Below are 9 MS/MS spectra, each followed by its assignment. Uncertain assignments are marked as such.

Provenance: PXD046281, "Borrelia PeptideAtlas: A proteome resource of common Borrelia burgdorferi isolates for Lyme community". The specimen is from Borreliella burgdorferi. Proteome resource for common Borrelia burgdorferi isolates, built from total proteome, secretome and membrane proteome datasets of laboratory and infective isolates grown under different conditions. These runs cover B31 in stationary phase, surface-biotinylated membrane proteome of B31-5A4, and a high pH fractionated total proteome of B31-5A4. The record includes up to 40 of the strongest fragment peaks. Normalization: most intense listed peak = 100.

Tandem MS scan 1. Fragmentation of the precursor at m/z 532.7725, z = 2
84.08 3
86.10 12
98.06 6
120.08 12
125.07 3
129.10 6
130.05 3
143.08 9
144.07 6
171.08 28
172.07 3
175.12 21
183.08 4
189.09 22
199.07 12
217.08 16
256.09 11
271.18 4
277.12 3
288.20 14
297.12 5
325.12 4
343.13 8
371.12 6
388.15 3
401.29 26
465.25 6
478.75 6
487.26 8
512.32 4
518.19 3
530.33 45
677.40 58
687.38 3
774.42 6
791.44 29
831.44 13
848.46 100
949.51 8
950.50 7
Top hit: N(+0.98)TGNFEIIR
Certainty: 99%
Explained intensity: 80%
Precursor neutral mass: 1063.530 Da
Peak identities:
175.12 y1
288.20 y2
401.29 y3
530.33 y4
677.40 y5
791.44 y6
848.46 y7
949.51 y8
217.08 b2
388.15 b4
271.18 y2-17
512.32 y4-18
774.42 y6-17
831.44 y7-17
199.07 b2-18
256.09 b3-18
371.12 b4-17
518.19 b5-17
189.09 a2
172.07 internal GN
277.12 internal FE
86.10 immonium L/I
120.08 immonium F
950.50 y8 isotope

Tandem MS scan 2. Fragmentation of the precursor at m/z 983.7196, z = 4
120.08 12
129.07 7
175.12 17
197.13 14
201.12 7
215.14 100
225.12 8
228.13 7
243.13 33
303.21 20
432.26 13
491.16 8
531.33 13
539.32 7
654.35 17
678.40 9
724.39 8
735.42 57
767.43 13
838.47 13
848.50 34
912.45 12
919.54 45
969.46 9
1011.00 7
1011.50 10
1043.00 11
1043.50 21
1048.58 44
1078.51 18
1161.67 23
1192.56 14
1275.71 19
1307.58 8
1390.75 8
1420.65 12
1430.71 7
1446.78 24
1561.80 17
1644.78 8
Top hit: EIINNDM(+15.99)YPKDVVDIAFDNM(+15.99)DGNNLEALGFVEKR picked at isotope +1
Certainty: 95%
Explained intensity: 83%
Precursor neutral mass: 3930.849 Da (M+1 peak)
Peak identities:
175.12 y1
303.21 y2
432.26 y3
531.33 y4
678.40 y5
735.42 y6
848.50 y7
919.54 y8
1048.58 y9
1161.67 y10
1275.71 y11
1446.78 y13
1561.80 y14
969.46 y17(2+)
1043.00 y18(2+)
1078.51 y19(2+)
243.13 b2
1011.00 y18-64(2+)
225.12 b2-18
1644.78 b14-18
215.14 a2
228.13 internal IN
491.16 internal NNDM(+15.99)
539.32 internal PKDVV
654.35 internal PKDVVD
120.08 immonium F
1011.50 y18-64(2+) isotope
1043.50 y18(2+) isotope

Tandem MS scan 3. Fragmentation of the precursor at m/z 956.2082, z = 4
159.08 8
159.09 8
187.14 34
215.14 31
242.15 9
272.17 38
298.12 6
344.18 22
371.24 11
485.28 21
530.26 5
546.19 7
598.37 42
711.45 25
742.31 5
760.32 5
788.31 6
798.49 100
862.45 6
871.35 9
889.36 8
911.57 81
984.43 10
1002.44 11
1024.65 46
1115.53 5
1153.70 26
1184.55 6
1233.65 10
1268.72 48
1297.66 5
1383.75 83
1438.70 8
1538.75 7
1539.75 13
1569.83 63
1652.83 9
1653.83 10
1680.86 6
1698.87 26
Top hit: unknown
Precursor neutral mass: 3820.804 Da

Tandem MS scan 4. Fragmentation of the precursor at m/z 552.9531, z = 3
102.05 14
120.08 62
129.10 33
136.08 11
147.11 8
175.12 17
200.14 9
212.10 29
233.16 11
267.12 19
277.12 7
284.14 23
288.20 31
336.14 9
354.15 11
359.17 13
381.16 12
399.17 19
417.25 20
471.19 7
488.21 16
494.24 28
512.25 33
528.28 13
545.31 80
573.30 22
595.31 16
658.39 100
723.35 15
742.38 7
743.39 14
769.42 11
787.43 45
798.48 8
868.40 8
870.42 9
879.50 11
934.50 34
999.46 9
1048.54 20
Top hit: (+42.01)-REALDN(+0.98)EKIQELR
Certainty: 80%
Close rivals: (+42.01)-REALDN(+0.98)KEIQELR - 10%; another sequence or form - 10%
These differ by one swap of neighbours.
Precursor neutral mass: 1655.837 Da
Peak identities under the best match:
175.12 y1
288.20 y2
417.25 y3
545.31 y4
658.39 y5
528.28 y4-17
102.05 immonium E

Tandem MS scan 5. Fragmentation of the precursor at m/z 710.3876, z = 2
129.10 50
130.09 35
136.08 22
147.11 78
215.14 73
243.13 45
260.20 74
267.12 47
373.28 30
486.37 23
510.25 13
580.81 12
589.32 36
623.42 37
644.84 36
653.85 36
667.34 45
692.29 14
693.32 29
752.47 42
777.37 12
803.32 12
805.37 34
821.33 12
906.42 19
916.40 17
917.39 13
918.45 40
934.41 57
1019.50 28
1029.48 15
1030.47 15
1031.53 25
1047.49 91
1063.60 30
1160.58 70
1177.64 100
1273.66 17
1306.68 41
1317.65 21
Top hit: (+42.01)-QYEDKN(+0.98)ILILK
Certainty: 98%
Explained intensity: 47%
Precursor neutral mass: 1418.761 Da
Peak identities:
147.11 y1
260.20 y2
373.28 y3
486.37 y4
821.33 b6
934.41 b7
1047.49 b8
1160.58 b9
1273.66 b10
129.10 y1-18
130.09 y1-17
803.32 b6-18
916.40 b7-18
917.39 b7-17
1029.48 b8-18
1030.47 b8-17
906.42 a7
1019.50 a8
136.08 immonium Y

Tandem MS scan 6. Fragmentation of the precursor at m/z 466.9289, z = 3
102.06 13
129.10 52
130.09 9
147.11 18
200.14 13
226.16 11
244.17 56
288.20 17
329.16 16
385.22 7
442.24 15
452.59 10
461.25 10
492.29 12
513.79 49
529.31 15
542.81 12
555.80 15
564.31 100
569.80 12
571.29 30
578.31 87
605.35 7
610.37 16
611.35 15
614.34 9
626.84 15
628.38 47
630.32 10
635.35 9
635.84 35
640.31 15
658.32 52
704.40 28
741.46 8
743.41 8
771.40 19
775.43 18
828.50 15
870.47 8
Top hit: (+42.01)-ERIESIVREPK picked at isotope +1
Certainty: 90%
Explained intensity: 32%
Precursor neutral mass: 1397.765 Da (M+1 peak)
Peak identities:
147.11 y1
244.17 y2
529.31 y4
628.38 y5
741.46 y6
828.50 y7
129.10 y1-18
130.09 y1-17
226.16 y2-18
610.37 y5-18
611.35 y5-17
605.35 y10-17(2+)
385.22 internal VRE
102.06 immonium E

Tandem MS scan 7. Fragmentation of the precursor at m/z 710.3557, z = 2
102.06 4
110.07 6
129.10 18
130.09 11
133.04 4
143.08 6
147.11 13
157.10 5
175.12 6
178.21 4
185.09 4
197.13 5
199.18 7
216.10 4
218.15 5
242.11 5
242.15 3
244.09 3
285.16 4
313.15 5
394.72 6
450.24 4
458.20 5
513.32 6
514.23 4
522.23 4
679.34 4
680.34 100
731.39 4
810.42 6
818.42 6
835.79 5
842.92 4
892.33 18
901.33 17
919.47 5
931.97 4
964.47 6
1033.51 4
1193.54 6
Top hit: not identified
Precursor neutral mass: 1418.697 Da

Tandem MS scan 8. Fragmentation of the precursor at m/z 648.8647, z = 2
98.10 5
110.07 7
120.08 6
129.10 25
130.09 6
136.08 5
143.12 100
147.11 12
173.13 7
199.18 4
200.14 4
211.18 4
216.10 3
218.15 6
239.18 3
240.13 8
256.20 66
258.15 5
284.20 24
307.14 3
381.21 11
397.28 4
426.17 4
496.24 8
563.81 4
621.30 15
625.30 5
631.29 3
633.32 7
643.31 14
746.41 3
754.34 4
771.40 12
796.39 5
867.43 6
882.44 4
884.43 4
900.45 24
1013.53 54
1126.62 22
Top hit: unidentified
Precursor neutral mass: 1295.715 Da

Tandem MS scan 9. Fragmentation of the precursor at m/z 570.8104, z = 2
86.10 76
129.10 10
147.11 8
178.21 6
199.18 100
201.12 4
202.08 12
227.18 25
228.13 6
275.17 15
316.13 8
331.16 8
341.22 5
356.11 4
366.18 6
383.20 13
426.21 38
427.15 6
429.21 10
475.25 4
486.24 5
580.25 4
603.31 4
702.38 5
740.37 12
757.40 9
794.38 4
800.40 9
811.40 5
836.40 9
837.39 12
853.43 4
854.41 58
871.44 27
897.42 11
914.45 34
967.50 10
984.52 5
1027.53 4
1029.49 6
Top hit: none found
Precursor neutral mass: 1139.606 Da